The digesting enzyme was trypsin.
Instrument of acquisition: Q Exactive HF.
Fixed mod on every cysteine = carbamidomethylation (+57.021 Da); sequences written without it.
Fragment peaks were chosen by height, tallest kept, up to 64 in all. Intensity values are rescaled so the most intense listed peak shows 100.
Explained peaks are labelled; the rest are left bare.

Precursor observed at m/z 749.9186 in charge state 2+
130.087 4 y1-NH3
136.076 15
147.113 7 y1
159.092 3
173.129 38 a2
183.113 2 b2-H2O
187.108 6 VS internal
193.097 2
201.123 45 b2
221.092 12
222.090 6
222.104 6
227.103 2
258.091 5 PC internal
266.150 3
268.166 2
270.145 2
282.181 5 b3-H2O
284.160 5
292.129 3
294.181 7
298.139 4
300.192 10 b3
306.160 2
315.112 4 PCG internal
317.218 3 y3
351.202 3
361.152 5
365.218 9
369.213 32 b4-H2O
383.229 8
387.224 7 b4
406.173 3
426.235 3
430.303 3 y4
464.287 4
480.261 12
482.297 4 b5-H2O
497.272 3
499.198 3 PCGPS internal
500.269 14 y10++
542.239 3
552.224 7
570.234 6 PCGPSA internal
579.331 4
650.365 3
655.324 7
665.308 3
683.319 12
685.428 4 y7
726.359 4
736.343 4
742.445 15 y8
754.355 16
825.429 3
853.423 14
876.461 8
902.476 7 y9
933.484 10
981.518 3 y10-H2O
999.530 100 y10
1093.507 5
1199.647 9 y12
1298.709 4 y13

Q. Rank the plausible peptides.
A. TVVSIPCGPSALAVK (confidence 99%)

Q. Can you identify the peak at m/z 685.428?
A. The m/z 685.428 peak is y7, meaning the last 7 residues (PSALAVK), charge 1+.

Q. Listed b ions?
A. b2, b3 and b4.